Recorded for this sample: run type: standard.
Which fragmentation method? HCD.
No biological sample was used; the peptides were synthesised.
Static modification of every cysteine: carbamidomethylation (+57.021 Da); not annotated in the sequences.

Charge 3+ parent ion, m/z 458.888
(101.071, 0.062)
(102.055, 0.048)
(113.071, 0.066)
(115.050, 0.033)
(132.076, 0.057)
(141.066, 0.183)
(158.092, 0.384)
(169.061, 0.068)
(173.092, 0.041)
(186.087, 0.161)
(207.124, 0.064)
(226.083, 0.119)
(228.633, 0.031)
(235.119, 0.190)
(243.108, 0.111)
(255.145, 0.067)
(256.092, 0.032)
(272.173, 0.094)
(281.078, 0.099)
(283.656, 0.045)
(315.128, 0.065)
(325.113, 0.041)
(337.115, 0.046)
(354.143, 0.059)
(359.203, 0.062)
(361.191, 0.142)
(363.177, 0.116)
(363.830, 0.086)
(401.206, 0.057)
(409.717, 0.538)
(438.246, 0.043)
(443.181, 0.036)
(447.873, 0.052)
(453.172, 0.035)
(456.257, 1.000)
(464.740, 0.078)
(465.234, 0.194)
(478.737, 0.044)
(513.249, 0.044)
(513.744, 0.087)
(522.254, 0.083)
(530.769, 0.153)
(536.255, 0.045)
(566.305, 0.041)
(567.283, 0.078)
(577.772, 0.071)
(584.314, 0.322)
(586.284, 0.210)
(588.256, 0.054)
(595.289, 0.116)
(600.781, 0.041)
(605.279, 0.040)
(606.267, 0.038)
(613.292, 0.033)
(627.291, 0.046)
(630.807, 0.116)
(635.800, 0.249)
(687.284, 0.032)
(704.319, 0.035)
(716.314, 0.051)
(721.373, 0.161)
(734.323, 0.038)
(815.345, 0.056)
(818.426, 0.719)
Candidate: NAENQPHQPSPR (secure, 99%)
PTMs: none | Elemental formula: C56H87N21O20 | Intensity explained: 74% | Bonds covered: 9 of 11 | Residues whose order the peaks leave open: N4-Q5, P11-R12
Peak assignments: y2 at 272.17 | y3 at 359.20 | y4 at 456.26 | y4++ at 228.63 | y5 at 584.31 | y6 at 721.37 | y6++ at 361.19 | y7 at 818.43 | y7++ at 409.72 | y9++ at 530.77 | y10++ at 595.29 | y11++ at 630.81 | b2 at 186.09 | b3 at 315.13 | y2-NH3 at 255.15 | y4-H2O at 438.25 | y5-H2O at 566.31 | y5-NH3 at 567.28 | y5-H2O++ at 283.66 | y7-NH3++ at 401.21 | y8-H2O++ at 464.74 | y8-NH3++ at 465.23 | y9-NH3++ at 522.25 | y10-H2O++ at 586.28 | b2-NH3 at 169.06 | a2 at 158.09 | PH-CO internal at 207.12 | PH internal at 235.12 | NQ internal at 243.11 | QPH internal at 363.18 | imm. Q at 101.07 | imm. E at 102.06